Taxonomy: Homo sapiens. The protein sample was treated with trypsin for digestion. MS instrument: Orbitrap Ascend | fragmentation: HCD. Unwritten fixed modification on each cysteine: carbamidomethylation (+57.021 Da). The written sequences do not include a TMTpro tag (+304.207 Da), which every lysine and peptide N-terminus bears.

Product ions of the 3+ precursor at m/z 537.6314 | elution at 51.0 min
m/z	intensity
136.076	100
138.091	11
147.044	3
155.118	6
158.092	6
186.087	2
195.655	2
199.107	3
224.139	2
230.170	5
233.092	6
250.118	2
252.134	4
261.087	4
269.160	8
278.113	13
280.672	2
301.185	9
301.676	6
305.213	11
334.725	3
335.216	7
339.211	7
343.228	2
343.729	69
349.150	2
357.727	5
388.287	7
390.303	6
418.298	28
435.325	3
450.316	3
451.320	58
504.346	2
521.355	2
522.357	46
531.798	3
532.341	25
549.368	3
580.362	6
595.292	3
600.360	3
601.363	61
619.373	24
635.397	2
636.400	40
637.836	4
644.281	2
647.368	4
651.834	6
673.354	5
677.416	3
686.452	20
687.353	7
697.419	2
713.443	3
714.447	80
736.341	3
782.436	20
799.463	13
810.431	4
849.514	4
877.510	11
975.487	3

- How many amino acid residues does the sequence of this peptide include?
  The peptide has 8 residues.

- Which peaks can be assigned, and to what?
  451.320: y1 +K
522.357: y2 +A
636.400: y3 +N
799.463: y4 +Y
418.298: b1 +I
532.341: b2 +N
975.487: b5 +S[Phospho]IY
619.373: y3-17
782.436: y4-17
601.363: b3-98
714.447: b4-98
877.510: b5-98
390.303: a1
504.346: a2
158.092: internal-NA-28
186.087: internal-NA
250.118: internal-YN-28
278.113: internal-YN
349.150: internal-YNA
136.076: imm(Y)
305.213: intact tag

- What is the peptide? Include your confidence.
  1. INS[Phospho]IYNAK [almost certain]

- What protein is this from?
  DENN domain-containing protein 2B (DENND2B, P78524), residues 620 to 627.

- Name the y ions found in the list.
  y1, y2, y3 and y4.